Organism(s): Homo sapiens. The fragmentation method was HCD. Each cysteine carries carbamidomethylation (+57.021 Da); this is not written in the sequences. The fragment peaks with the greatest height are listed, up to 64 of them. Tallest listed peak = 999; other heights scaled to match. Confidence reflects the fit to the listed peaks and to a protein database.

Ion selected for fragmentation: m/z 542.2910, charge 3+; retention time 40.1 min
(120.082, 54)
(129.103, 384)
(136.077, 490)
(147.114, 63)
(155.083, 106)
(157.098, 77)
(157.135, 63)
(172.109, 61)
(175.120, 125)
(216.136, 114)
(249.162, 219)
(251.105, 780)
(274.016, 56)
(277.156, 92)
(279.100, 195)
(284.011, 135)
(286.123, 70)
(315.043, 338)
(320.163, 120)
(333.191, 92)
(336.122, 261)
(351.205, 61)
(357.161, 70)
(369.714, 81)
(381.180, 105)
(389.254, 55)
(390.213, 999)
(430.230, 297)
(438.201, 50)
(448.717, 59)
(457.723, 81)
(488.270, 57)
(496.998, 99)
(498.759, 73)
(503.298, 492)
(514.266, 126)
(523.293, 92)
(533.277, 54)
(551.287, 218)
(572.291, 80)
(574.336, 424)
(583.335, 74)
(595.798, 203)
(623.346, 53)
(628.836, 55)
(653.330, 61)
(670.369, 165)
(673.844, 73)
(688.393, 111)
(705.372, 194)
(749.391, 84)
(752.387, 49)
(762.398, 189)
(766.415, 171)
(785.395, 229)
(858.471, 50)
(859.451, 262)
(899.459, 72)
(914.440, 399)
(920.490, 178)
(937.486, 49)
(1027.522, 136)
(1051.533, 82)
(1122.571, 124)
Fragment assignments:
b3^2: 157.10
y1: 175.12
b2: 216.14
internal PGM: 286.12
y3: 333.19
internal PGMA: 357.16
internal PGPE: 381.18
y4: 390.21
y9^2: 430.23
internal PGPEG: 438.20
y5: 503.30
internal PGPEGL: 551.29
y6: 574.34
b7: 653.33
b15-17^2: 673.84
y7: 705.37
b8-17: 749.39
y8: 762.40
b8: 766.42
y9: 859.45
b10: 920.49
b11: 1051.53
b12: 1122.57
Proposed peptides:
- SKPGPEGLPGMALGASR (firm)
Elemental formula: C69H117N21O22S | Error: +6.7 ppm | Intensity explained: 43% | Species: Homo sapiens | Neutral mass: 1623.851 Da | Stretches of unproven order: S1-K2, G4-G7, A15-S16